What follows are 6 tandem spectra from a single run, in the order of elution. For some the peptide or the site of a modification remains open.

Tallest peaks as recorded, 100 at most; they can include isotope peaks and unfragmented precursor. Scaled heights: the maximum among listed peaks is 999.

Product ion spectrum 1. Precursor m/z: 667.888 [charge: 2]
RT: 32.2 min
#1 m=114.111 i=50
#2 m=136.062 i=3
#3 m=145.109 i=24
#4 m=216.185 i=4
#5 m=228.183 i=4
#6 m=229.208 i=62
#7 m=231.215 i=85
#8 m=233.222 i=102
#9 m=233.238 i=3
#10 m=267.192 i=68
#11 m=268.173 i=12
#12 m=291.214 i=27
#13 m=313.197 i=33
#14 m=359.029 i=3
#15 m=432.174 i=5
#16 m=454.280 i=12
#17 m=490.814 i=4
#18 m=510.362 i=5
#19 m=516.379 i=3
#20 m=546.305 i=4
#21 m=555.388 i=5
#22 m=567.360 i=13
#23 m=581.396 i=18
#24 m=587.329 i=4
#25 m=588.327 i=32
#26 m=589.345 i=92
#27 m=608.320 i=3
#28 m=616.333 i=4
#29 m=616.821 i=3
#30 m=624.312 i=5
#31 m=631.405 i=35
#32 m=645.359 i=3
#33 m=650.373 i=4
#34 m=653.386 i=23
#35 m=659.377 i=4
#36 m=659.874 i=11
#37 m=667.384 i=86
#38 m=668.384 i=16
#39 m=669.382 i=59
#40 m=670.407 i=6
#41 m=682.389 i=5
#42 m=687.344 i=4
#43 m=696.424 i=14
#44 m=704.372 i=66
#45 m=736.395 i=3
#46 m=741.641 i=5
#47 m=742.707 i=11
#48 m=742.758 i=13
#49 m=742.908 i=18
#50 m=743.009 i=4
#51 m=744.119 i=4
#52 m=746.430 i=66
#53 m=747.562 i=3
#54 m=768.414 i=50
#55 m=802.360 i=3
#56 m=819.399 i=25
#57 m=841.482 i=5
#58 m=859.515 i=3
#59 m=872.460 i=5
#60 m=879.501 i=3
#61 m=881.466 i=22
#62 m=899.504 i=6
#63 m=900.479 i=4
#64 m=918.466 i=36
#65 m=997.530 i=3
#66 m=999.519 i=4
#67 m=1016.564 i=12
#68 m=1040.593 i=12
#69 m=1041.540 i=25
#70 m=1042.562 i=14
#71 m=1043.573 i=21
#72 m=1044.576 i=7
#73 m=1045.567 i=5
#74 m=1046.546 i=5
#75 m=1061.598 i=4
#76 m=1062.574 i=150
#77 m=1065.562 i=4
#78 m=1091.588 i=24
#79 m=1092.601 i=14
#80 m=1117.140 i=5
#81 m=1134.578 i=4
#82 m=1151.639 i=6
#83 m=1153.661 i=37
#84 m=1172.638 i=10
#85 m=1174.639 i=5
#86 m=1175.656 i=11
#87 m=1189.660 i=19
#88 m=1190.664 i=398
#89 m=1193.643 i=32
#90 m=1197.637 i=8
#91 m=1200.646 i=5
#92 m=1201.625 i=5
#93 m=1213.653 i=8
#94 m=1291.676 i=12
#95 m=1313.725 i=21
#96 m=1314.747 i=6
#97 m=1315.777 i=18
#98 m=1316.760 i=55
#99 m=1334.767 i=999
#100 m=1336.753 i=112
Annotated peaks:
291.214,y1 +K[+144.1021]
454.280,y2 +Y
567.360,y3 +L
704.372,y4 +D[+21.9819]
819.399,y5 +D
1091.588,y6 +K[+144.1021]
546.305,y6^2
516.379,b2 +[+144.1021]-VK[+144.1021]
631.405,b3 +D
768.414,b4 +D[+21.9819]
687.344,y4-NH3
802.360,y5-NH3
216.185,a1
659.377,prec-NH3^2
1334.767,prec
145.109,tag ion
114.111,reporter ion
1092.601,y6 M+1
Proposed sequence: [+144.1021]-VK[+144.1021]DDLYK[+144.1021] with a sodium ion in place of a proton (+21.982 Da) (unlocalised), 0.40

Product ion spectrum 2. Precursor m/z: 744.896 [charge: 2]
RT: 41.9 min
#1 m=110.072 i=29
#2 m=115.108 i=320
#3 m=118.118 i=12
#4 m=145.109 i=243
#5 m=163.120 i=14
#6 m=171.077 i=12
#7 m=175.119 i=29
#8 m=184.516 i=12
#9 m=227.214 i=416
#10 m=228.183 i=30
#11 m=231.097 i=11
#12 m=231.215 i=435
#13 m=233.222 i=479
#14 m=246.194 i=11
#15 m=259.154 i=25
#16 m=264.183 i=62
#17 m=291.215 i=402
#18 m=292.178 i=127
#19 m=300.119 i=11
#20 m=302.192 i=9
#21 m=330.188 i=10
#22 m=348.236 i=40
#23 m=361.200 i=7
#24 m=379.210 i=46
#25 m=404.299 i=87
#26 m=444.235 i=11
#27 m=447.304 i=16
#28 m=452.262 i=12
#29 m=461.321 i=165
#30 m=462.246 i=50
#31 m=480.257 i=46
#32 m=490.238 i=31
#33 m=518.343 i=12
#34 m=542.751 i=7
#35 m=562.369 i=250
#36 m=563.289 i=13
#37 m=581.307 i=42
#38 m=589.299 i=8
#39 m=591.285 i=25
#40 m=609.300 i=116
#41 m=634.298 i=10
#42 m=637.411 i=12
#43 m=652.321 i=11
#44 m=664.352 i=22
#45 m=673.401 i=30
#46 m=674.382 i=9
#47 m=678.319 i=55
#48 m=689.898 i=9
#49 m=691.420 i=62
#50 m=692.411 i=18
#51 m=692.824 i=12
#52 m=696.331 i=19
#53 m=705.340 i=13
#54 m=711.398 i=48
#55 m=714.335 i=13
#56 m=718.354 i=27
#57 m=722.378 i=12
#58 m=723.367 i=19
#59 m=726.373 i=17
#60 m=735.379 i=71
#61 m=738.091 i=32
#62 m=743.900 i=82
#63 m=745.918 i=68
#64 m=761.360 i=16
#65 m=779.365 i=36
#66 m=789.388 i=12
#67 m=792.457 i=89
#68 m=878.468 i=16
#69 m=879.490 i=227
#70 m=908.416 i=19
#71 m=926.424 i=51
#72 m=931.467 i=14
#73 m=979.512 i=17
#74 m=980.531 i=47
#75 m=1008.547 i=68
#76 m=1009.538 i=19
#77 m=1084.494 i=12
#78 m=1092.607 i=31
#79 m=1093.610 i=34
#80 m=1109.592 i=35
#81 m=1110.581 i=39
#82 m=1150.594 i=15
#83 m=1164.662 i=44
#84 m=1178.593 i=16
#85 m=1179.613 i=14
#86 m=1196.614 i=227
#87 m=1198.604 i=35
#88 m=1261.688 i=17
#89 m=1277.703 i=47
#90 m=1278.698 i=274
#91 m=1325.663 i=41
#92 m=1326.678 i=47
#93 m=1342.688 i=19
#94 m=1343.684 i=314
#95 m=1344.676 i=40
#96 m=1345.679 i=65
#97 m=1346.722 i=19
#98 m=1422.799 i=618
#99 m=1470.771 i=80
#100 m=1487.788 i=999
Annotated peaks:
291.215,y1 +K[+144.1021]
404.299,y2 +L
461.321,y3 +G
562.369,y4 +T
792.457,y6 +TE
879.490,y7 +S
1109.592,y9 +TE
1196.614,y10 +S
292.178,b1 +[+144.1021]-F
379.210,b2 +S
480.257,b3 +T
609.300,b4 +E
696.331,b5 +S
926.424,b7 +TE
1084.494,b9 +TG
673.401,y5-H2O
674.382,y5-NH3
1178.593,y10-H2O
361.200,b2-H2O
462.246,b3-H2O
591.285,b4-H2O
678.319,b5-H2O
779.365,b6-H2O
908.416,b7-H2O
264.183,a1
452.262,a3
581.307,a4
1487.788,prec
145.109,tag ion
115.108,reporter ion
Proposed sequence: [+144.1021]-FSTESTETGLK[+144.1021] at M+1, 0.99

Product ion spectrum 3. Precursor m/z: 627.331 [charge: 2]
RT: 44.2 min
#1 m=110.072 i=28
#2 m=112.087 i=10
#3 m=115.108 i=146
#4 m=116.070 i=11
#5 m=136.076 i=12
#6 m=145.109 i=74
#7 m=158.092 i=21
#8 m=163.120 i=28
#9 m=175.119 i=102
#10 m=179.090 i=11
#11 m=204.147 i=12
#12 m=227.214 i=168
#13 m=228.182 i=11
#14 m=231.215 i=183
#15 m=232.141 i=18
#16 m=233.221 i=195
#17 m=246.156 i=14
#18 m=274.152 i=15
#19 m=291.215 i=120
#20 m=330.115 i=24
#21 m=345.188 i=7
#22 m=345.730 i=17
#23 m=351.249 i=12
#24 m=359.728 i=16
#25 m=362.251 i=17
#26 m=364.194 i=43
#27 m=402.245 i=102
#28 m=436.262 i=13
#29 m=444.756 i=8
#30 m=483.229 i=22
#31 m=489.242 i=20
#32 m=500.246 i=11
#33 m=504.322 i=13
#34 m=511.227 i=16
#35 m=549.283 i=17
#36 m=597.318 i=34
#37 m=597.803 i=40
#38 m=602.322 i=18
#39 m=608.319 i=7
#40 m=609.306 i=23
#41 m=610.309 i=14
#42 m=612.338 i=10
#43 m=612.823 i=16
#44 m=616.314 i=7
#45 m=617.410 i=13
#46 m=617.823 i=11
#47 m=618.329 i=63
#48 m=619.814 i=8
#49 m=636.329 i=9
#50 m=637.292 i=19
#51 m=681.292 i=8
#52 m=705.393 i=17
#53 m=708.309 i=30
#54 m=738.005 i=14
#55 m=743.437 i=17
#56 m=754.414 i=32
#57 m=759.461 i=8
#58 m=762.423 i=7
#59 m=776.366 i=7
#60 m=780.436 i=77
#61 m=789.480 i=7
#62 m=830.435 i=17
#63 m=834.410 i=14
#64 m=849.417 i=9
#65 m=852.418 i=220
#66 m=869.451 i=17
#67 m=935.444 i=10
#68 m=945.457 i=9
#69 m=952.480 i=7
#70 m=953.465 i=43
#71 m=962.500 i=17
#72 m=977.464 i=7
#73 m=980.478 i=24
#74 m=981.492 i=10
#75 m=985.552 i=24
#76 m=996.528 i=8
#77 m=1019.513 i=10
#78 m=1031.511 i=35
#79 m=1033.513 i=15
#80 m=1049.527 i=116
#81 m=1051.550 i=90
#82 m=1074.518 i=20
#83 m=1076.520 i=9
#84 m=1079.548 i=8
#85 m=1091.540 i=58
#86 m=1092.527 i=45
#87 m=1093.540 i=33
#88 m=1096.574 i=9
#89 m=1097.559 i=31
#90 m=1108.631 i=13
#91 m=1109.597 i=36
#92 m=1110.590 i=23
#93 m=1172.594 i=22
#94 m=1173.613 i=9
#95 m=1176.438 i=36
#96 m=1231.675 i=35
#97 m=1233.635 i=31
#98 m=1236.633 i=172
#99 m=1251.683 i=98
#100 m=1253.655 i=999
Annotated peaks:
175.119,y1 +R
402.245,y3 +QV
743.437,y6 +ILD
232.141,b1 +[+144.1021]-S
511.227,b3 +QE[+21.9819]
852.418,b6 +ILD
980.478,b7 +Q
1079.548,b8 +V
158.092,y1-NH3
500.246,y4-NH3
834.410,b6-H2O
204.147,a1
483.229,a3
952.480,a7
1051.550,a8
618.329,prec-H2O^2
1253.655,prec
112.087,Imm-R-NH3
145.109,tag ion
115.108,reporter ion
Proposed sequence: [+144.1021]-SQEILDQVR + a sodium ion in place of a proton (+21.982 Da) (site open), 0.90

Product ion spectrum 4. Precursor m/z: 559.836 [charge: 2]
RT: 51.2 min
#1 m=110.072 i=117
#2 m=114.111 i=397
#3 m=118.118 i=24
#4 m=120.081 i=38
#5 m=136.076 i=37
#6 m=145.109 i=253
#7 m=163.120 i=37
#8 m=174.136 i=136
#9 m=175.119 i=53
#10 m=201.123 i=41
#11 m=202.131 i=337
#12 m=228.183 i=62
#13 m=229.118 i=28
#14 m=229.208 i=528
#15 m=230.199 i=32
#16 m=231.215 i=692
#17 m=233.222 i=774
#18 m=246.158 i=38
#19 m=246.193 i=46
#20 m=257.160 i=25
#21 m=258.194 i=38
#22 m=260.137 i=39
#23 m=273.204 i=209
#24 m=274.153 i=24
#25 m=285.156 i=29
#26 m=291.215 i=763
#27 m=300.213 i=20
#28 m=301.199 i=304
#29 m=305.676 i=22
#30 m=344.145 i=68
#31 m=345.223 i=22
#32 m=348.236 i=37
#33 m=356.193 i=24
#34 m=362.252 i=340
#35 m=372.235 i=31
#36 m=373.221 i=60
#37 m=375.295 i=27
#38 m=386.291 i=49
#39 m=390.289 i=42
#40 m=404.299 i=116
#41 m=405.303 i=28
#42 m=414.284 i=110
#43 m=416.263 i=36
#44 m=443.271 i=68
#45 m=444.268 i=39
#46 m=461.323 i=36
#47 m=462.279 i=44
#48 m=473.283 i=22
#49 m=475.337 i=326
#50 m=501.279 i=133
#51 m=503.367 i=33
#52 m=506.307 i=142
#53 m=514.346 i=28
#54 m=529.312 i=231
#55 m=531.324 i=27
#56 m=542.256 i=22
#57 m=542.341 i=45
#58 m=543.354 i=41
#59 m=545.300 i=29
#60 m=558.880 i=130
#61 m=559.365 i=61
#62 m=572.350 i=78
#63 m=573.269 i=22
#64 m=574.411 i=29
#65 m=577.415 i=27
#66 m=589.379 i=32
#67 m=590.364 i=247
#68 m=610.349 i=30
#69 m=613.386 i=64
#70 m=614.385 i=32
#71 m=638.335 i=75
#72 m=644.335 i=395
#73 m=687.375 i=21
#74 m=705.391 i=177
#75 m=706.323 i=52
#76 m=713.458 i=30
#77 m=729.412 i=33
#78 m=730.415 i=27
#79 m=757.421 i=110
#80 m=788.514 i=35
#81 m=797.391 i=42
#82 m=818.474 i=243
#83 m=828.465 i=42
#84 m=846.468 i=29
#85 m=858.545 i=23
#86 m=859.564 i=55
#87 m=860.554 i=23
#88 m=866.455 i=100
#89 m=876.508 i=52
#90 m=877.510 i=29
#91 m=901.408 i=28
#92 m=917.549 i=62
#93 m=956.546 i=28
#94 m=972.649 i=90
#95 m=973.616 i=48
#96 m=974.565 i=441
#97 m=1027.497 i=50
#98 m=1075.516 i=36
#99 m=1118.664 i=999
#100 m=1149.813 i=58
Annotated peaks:
291.215,y1 +K[+144.1021]
362.252,y2 +A
475.337,y3 +L
590.364,y4 +D
705.391,y5 +N[+0.9840]
818.474,y6 +L
917.549,y7 +V
202.131,b1 +[+144.1021]-G
301.199,b2 +V
414.284,b3 +L
529.312,b4 +N[+0.9840]
644.335,b5 +D
757.421,b6 +L
828.465,b7 +A
345.223,y2-NH3
572.350,y4-H2O
687.375,y5-H2O
174.136,a1
273.204,a2
386.291,a3
1118.664,prec
344.145,internal-LN[+0.9840]D
145.109,tag ion
114.111,reporter ion
Proposed sequence: [+144.1021]-GVLN[+0.9840]DLAK[+144.1021], 0.99

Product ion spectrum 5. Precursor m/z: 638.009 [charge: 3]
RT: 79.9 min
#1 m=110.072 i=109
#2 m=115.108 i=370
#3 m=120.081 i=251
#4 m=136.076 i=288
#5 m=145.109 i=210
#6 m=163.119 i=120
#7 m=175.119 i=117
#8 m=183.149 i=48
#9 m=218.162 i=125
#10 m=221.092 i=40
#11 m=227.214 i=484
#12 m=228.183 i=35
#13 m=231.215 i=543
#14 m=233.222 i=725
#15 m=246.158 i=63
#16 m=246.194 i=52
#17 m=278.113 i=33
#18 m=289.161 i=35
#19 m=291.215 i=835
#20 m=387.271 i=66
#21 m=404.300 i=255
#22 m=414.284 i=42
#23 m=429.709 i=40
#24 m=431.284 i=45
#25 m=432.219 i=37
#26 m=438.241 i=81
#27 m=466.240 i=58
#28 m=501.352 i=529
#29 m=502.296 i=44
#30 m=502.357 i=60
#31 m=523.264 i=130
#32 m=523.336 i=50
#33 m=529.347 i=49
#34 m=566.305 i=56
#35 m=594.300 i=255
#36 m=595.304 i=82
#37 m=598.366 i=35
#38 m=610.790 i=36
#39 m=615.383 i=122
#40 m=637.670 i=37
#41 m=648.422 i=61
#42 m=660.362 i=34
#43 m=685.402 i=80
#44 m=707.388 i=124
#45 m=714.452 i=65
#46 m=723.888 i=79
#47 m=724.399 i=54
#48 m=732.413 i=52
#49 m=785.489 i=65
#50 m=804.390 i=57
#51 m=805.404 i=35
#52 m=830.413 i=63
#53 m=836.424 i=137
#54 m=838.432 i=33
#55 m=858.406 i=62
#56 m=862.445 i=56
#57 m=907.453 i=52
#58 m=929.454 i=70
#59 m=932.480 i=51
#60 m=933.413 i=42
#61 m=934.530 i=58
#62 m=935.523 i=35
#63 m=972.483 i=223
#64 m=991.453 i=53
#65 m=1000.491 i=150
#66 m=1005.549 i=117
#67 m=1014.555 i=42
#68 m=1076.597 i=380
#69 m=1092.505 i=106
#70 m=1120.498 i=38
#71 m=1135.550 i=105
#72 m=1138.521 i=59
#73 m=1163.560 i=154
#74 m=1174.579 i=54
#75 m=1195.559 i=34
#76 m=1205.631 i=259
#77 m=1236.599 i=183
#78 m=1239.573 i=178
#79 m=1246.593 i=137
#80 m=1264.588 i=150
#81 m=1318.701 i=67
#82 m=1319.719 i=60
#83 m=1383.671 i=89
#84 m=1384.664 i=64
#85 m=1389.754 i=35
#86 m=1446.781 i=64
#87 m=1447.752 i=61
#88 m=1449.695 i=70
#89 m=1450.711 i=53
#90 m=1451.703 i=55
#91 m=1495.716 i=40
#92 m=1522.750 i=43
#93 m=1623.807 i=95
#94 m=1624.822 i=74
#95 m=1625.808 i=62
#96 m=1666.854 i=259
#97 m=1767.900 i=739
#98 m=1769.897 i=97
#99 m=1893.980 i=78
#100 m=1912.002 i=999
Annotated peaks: no ion series assigned
Proposed sequence: not identified

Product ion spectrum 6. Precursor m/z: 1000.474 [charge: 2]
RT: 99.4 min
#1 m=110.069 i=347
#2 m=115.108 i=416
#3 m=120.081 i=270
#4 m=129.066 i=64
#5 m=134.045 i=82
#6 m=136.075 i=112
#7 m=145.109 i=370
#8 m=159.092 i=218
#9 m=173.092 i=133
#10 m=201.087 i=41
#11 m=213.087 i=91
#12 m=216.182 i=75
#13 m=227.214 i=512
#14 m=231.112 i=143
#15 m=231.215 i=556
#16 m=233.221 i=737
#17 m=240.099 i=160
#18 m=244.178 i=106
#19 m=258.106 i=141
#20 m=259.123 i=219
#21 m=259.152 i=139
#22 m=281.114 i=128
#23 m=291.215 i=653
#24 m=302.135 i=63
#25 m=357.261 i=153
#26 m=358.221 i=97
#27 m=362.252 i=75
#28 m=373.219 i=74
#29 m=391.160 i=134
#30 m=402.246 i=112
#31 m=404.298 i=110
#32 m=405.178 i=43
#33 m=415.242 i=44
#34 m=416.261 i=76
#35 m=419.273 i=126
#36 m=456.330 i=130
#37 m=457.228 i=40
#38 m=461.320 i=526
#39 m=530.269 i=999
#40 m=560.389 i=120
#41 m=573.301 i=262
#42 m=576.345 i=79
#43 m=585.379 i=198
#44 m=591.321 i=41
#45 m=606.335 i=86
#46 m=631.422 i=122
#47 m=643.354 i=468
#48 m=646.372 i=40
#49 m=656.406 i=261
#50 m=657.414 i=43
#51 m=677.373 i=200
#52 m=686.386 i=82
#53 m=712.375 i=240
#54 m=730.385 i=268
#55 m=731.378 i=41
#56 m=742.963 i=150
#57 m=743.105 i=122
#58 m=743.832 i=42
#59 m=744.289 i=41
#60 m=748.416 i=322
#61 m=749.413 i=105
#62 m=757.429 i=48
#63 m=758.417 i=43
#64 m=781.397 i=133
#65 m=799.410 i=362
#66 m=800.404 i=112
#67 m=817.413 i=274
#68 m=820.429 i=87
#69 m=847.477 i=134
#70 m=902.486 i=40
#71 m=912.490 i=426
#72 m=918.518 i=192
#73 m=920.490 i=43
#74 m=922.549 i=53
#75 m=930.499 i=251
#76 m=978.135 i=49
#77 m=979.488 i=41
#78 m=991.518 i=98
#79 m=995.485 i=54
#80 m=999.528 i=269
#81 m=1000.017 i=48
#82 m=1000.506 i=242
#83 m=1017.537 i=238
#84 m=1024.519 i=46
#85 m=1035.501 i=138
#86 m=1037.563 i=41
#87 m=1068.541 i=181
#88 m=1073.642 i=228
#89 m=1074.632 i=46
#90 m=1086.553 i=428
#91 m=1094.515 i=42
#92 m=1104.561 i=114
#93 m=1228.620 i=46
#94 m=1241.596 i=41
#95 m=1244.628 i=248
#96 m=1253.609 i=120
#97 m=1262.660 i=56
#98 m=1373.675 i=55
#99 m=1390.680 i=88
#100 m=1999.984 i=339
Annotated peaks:
134.045,y1 +D
281.114,y2 +F
259.152,b1 +[+144.1021]-N
358.221,b2 +V
415.242,b3 +G
530.269,b4 +D
643.354,b5 +L
730.385,b6 +S
817.413,b7 +S
930.499,b8 +L
1017.537,b9 +S
1104.561,b10 +S
391.160,y3-H2O
712.375,b6-H2O
799.410,b7-H2O
912.490,b8-H2O
1086.553,b10-H2O
1373.675,b12-H2O
302.135,internal-TAE
405.178,internal-EQF
120.081,Imm-F
159.092,Imm-W
145.109,tag ion
115.108,reporter ion
Proposed sequence: [+144.1021]-NVGDLSSLSSWTAEQFD, 0.99

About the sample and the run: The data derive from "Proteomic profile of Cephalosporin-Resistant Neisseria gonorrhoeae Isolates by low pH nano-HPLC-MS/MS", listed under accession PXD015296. Sample species: Neisseria gonorrhoeae. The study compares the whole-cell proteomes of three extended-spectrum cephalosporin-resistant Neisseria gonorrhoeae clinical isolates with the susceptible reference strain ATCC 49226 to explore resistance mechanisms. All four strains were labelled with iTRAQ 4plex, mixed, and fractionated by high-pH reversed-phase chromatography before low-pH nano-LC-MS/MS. Sample conditions: material: cells; medium: GC agar; time: 20 h growth; extract: whole-cell lysate, tryptic peptides; itraq channels: reference strain ATCC 49226 (114) and three cephalosporin-resistant clinical isolates (115, 116, 117). Protease used: trypsin. Data acquired on Q Exactive.